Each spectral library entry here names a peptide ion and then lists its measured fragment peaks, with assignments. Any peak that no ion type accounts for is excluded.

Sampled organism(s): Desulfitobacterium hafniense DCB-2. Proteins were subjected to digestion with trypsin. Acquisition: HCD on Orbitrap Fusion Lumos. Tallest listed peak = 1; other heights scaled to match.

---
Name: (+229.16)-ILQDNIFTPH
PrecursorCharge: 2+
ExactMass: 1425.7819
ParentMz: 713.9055
peak_list:
- [110.07, 0.28, "immonium H"]
- [120.08, 0.23, "immonium F"]
- [156.08, 0.84, "y1"]
- [199.11, 0.03, "int. TP"]
- [230.08, 0.04, "int. DN"]
- [230.17, 0.32, "whole tag"]
- [235.12, 0.65, "y2-H2O"]
- [249.13, 0.03, "int. FT"]
- [253.13, 0.52, "y2"]
- [315.26, 0.15, "a1"]
- [343.26, 0.28, "b1"]
- [428.35, 0.03, "a2"]
- [456.34, 0.30, "b2"]
- [471.23, 0.03, "int. LQDN"]
- [556.41, 0.03, "a3"]
- [584.40, 0.20, "b3"]
- [699.43, 0.56, "b4"]
- [785.48, 0.10, "a5"]
- [796.44, 0.04, "b5-NH3"]
- [813.47, 1.00, "b5"]
- [898.56, 0.24, "a6"]
- [926.56, 0.41, "b6"]
- [1045.63, 0.08, "a7"]
- [1073.63, 0.19, "b7"]
- [1146.68, 0.05, "a8"]
- [1156.66, 0.07, "b8-H2O"]
- [1174.67, 0.06, "b8"]
P(correct): 99%

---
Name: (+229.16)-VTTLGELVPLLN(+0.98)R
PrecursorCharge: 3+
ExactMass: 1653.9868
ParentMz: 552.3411
peak_list:
- [102.06, 0.08, "immonium E"]
- [112.09, 0.01, "immonium R-NH3"]
- [157.11, 0.01, "y1-H2O"]
- [158.09, 0.03, "y1-NH3"]
- [159.08, 0.01, "int. GE-CO"]
- [175.12, 0.30, "y1"]
- [183.15, 0.17, "int. PL-CO"]
- [187.07, 0.11, "int. GE"]
- [187.15, 0.01, "int. TL-CO"]
- [197.13, 0.02, "int. VP"]
- [199.18, 0.02, "int. LL-CO"]
- [211.15, 0.16, "int. PL"]
- [215.14, 0.01, "int. TL"]
- [227.18, 0.01, "int. LL"]
- [229.12, 0.02, "int. LN(+0.98)"]
- [230.17, 0.13, "whole tag"]
- [243.14, 0.02, "int. EL"]
- [273.12, 0.05, "y2-NH3"]
- [290.15, 0.03, "y2"]
- [300.16, 0.03, "int. LGE"]
- [301.25, 0.05, "a1"]
- [307.19, 0.13, "y5++"]
- [324.23, 0.04, "int. PLL"]
- [329.24, 0.10, "b1"]
- [342.21, 0.01, "int. ELV"]
- [386.21, 0.05, "y3-NH3"]
- [402.29, 0.01, "a2"]
- [403.23, 0.15, "y3"]
- [412.28, 0.01, "b2-H2O"]
- [430.29, 0.09, "b2"]
- [439.26, 0.05, "int. ELVP"]
- [499.29, 0.02, "y4-NH3"]
- [503.34, 0.03, "a3"]
- [513.33, 0.09, "b3-H2O"]
- [516.32, 0.16, "y4"]
- [531.34, 0.24, "b3"]
- [596.34, 0.07, "y5-NH3"]
- [613.37, 0.99, "y5"]
- [616.43, 0.04, "a4"]
- [626.41, 0.03, "b4-H2O"]
- [644.42, 0.19, "b4"]
- [701.44, 0.35, "b5"]
- [712.44, 0.11, "y6"]
- [802.49, 0.20, "a6"]
- [825.52, 0.05, "y7"]
- [830.49, 1.00, "b6"]
- [915.58, 0.05, "a7"]
- [943.57, 0.25, "b7"]
- [1011.59, 0.02, "y9"]
- [1012.59, 0.03, "y9 isotope"]
- [1042.64, 0.01, "b8"]
P(correct): 99%

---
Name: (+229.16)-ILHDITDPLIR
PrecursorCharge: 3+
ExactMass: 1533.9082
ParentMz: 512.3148
peak_list:
- [110.07, 0.52, "immonium H"]
- [158.09, 0.02, "y1-NH3"]
- [175.12, 0.18, "y1"]
- [183.15, 0.07, "int. PL-CO"]
- [201.12, 0.07, "int. DI-CO"]
- [211.15, 0.10, "int. PL"]
- [215.14, 0.02, "int. IT"]
- [227.18, 0.01, "int. LI"]
- [229.12, 0.02, "int. DI"]
- [230.17, 0.18, "whole tag"]
- [249.68, 0.02, "y4++"]
- [253.10, 0.07, "int. HD"]
- [271.18, 0.06, "y2-NH3"]
- [288.21, 0.03, "y2"]
- [297.20, 0.27, "b3++"]
- [314.14, 0.01, "int. TDP"]
- [315.26, 0.07, "a1"]
- [324.23, 0.02, "int. PLI"]
- [326.17, 0.01, "int. DPL"]
- [343.26, 0.31, "b1"]
- [354.72, 0.60, "b4++"]
- [366.18, 0.03, "int. LHD"]
- [384.26, 0.02, "y3-NH3"]
- [401.29, 0.03, "y3"]
- [411.26, 0.01, "b5++"]
- [427.22, 0.03, "int. ITDP"]
- [428.35, 0.05, "a2"]
- [452.78, 0.03, "b6-H2O++"]
- [456.34, 0.71, "b2"]
- [480.33, 0.01, "y4-H2O"]
- [481.32, 0.09, "y4-NH3"]
- [498.34, 1.00, "y4"]
- [510.29, 0.03, "b7-H2O++"]
- [519.30, 0.03, "b7++"]
- [565.41, 0.02, "a3"]
- [593.40, 0.06, "b3"]
- [596.34, 0.01, "y5-NH3"]
- [613.37, 0.04, "y5"]
- [708.43, 0.15, "b4"]
- [714.42, 0.13, "y6"]
- [827.50, 0.06, "y7"]
- [942.53, 0.06, "y8"]
P(correct): 99%

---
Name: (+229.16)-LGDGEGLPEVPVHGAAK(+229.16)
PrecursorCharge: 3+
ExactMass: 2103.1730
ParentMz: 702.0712
peak_list:
- [102.06, 0.01, "immonium E"]
- [110.07, 0.40, "immonium H"]
- [167.09, 0.02, "int. HG-CO"]
- [169.13, 0.09, "int. VP-CO"]
- [195.09, 0.08, "int. HG"]
- [197.13, 0.03, "int. VP"]
- [199.11, 0.12, "int. PE-CO"]
- [227.10, 0.44, "int. PE"]
- [230.17, 0.23, "whole tag"]
- [237.14, 0.02, "int. VH"]
- [244.10, 0.02, "int. GEG"]
- [266.13, 0.04, "int. HGA"]
- [315.26, 0.05, "a1"]
- [326.17, 0.08, "int. PEV"]
- [334.19, 0.07, "int. PVH"]
- [337.16, 0.02, "int. HGAA"]
- [343.26, 0.06, "b1"]
- [356.72, 0.55, "y5++"]
- [376.28, 0.16, "y1"]
- [391.21, 0.02, "int. PVHG"]
- [400.28, 0.03, "b2"]
- [406.26, 0.02, "y6++"]
- [423.23, 0.02, "int. PEVP"]
- [447.32, 0.22, "y2"]
- [454.78, 0.18, "y7++"]
- [504.32, 0.03, "y8++"]
- [515.31, 0.26, "b3"]
- [518.35, 0.25, "y3"]
- [533.29, 0.02, "int. PVHGAA"]
- [572.33, 0.05, "b4"]
- [575.38, 0.93, "y4"]
- [712.44, 0.41, "y5"]
- [730.40, 0.03, "a6"]
- [758.39, 0.63, "b6"]
- [811.50, 0.11, "y6"]
- [843.48, 0.30, "a7"]
- [853.46, 0.04, "b7-H2O"]
- [871.48, 1.00, "b7"]
- [908.56, 0.39, "y7"]
- [968.53, 0.03, "b8"]
- [1007.63, 0.03, "y8"]
- [1069.58, 0.17, "a9"]
- [1097.57, 0.65, "b9"]
- [1168.65, 0.05, "a10"]
- [1196.64, 0.24, "b10"]
- [1233.72, 0.08, "y10"]
- [1364.78, 0.03, "a12"]
- [1392.76, 0.05, "b12"]
P(correct): 99%

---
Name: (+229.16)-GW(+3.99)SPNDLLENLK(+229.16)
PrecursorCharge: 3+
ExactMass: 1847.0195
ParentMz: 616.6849
peak_list:
- [102.06, 0.02, "immonium E"]
- [199.18, 0.03, "int. LL-CO"]
- [201.12, 0.04, "int. DL-CO"]
- [212.10, 0.07, "int. PN"]
- [215.14, 0.05, "int. LE-CO"]
- [226.08, 0.04, "int. EN-H2O"]
- [227.18, 0.02, "int. LL"]
- [229.12, 0.02, "int. DL"]
- [230.17, 0.28, "whole tag"]
- [243.14, 0.06, "int. LE"]
- [244.09, 0.02, "int. EN"]
- [287.19, 0.04, "b1"]
- [327.13, 0.30, "int. PND"]
- [357.18, 0.02, "int. LEN"]
- [359.25, 0.02, "y1-NH3"]
- [376.28, 0.71, "y1"]
- [414.17, 0.06, "int. SPND"]
- [440.22, 0.02, "int. PNDL"]
- [477.27, 0.26, "b2"]
- [489.36, 0.29, "y2"]
- [536.31, 0.13, "a3"]
- [546.29, 0.08, "b3-H2O"]
- [564.30, 0.55, "b3"]
- [586.38, 0.08, "y3-NH3"]
- [603.41, 0.45, "y3"]
- [634.37, 0.03, "y9-NH3++"]
- [714.44, 0.10, "y4-H2O"]
- [715.43, 0.13, "y4-NH3"]
- [732.45, 0.49, "y4"]
- [747.41, 0.03, "a5"]
- [775.40, 0.21, "b5"]
- [828.51, 0.06, "y5-NH3"]
- [845.54, 0.21, "y5"]
- [872.42, 0.06, "b6-H2O"]
- [873.41, 0.08, "b6-NH3"]
- [890.43, 1.00, "b6"]
- [975.52, 0.03, "a7"]
- [986.49, 0.03, "b7-NH3"]
- [1003.51, 0.24, "b7"]
- [1116.60, 0.04, "b8"]
- [1245.64, 0.02, "b9"]
- [1246.64, 0.02, "b9 isotope"]
P(correct): 90%

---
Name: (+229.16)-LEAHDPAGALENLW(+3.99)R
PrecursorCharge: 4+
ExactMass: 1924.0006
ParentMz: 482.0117
peak_list:
- [102.06, 0.08, "immonium E"]
- [110.07, 0.13, "immonium H"]
- [141.10, 0.04, "int. PA-CO"]
- [158.09, 0.04, "y1-NH3"]
- [169.10, 0.04, "int. PA"]
- [175.12, 0.17, "y1"]
- [185.13, 0.02, "int. AL"]
- [200.14, 0.04, "int. NL-CO"]
- [226.08, 0.03, "int. EN-H2O"]
- [226.12, 0.16, "int. PAG"]
- [228.14, 0.02, "int. NL"]
- [230.17, 0.08, "whole tag"]
- [244.09, 0.02, "int. EN"]
- [253.10, 0.03, "int. HD"]
- [284.13, 0.02, "int. DPA"]
- [297.16, 0.06, "int. PAGA"]
- [315.26, 0.02, "a1"]
- [340.70, 0.16, "b4++"]
- [341.15, 0.02, "int. DPAG"]
- [343.26, 0.03, "b1"]
- [348.17, 0.13, "y2-NH3"]
- [365.20, 0.12, "y2"]
- [389.21, 0.02, "b5-H2O++"]
- [398.22, 1.00, "b5++"]
- [444.31, 0.02, "a2"]
- [446.74, 0.16, "b6++"]
- [472.30, 0.13, "b2"]
- [473.26, 0.05, "b7-H2O++"]
- [478.28, 0.10, "y3"]
- [510.77, 0.36, "b8++"]
- [515.34, 0.10, "a3"]
- [543.34, 0.25, "b3"]
- [546.29, 0.14, "b9++"]
- [575.30, 0.07, "y4-NH3"]
- [592.32, 0.23, "y4"]
- [652.40, 0.04, "a4"]
- [680.40, 0.08, "b4"]
- [703.36, 0.06, "y5-H2O"]
- [704.34, 0.06, "y5-NH3"]
- [721.37, 0.13, "y5"]
- [795.43, 0.38, "b5"]
P(correct): 90%